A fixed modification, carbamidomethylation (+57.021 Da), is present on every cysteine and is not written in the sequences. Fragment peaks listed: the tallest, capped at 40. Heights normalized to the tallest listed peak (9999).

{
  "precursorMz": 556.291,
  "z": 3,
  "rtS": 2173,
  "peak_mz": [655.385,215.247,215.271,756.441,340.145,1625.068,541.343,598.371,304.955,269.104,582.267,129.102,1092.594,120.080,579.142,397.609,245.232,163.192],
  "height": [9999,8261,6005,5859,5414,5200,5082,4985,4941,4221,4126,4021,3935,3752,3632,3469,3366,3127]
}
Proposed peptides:
  MHAIEVTETGGPGVLR, highly likely
Mods: none; Formula: C71H119N21O23S; Calculated monoisotopic mass: 1665.8508 Da; Share of listed intensity explained: 44%; Observed mass: 1665.851 Da
What each peak is:
* 655.385 = y7
* 756.441 = y8
* 340.145 = b3
* 541.343 = y5
* 598.371 = y6
* 269.104 = b2
* 582.267 = b5

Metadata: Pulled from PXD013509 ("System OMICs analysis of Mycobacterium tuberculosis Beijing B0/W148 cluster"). The material is from Mycobacterium tuberculosis. Proteogenomic and multi-omics characterisation of Mycobacterium tuberculosis strain RUS_B0, a representative of the Beijing B0/W148 cluster, compared with reference strain H37Rv. Label-free proteomics of cultured cells was combined with genome and RNA-seq data to find expression differences, correct gene start sites and identify new genes; the H37Rv proteome came from a separate dataset. The sample: material: cells; medium: Middlebrook 7H9 with OADC; extract: whole-cell lysate, in-gel trypsin digest. The protease here was trypsin. These spectra were measured on Q Exactive.